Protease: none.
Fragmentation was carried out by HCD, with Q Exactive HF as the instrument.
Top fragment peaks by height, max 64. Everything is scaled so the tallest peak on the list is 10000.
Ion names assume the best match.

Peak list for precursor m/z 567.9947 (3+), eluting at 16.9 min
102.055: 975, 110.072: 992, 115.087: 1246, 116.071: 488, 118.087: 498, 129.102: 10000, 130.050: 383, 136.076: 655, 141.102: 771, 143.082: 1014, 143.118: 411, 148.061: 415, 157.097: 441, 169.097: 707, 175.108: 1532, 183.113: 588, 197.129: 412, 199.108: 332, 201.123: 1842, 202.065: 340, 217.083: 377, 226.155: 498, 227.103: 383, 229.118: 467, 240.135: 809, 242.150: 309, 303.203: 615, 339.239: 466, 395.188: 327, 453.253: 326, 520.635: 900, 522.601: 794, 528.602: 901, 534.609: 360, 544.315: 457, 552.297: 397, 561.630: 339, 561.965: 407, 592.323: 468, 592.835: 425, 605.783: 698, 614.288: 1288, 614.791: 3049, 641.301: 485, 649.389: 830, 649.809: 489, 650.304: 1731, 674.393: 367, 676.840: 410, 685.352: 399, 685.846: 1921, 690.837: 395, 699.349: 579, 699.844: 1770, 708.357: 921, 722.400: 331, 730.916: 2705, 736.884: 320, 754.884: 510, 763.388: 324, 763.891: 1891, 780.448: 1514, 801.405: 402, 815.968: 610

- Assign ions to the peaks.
  - immonium E, 102.055
- a2, 115.087
- y1-H2O, 130.050
- immonium Y, 136.076
- b2, 143.082
- y1, 148.061
- b3, 242.150
- y12^3, 520.635
- y13^3, 544.315
- y9^2, 592.835
- y10^2, 649.389
- b6, 674.393
- y11-NH3^2, 722.400
- y11^2, 730.916
- y12^2, 780.448
- y13^2, 815.968

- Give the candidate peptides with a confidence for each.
  AAVYLRKPEKERIE - very high, 99%